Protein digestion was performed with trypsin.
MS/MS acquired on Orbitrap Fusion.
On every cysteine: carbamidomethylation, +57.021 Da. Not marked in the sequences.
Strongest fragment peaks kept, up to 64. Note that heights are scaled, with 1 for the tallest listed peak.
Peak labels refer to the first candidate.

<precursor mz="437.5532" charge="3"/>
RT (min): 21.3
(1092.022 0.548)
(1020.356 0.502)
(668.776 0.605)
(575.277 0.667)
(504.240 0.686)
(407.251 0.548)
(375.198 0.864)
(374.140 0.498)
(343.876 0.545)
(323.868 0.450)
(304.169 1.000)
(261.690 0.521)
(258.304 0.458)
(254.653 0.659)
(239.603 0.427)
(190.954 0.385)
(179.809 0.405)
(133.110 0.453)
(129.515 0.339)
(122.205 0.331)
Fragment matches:
y3 375.198
y4 504.240
y5 575.277
b3 407.251
b5 2+ 304.169
Best candidate: IRHEAEAEAER
Assignment confidence: 0.99
Also possible: -
Elemental formula: C53H87N19O20
Calculated mass: 1309.6375 Da
Matched intensity: 35%
Bond coverage: 5 of 10
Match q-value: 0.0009
Order not shown by the fragments: I1-H3, E4-A5, A9-R11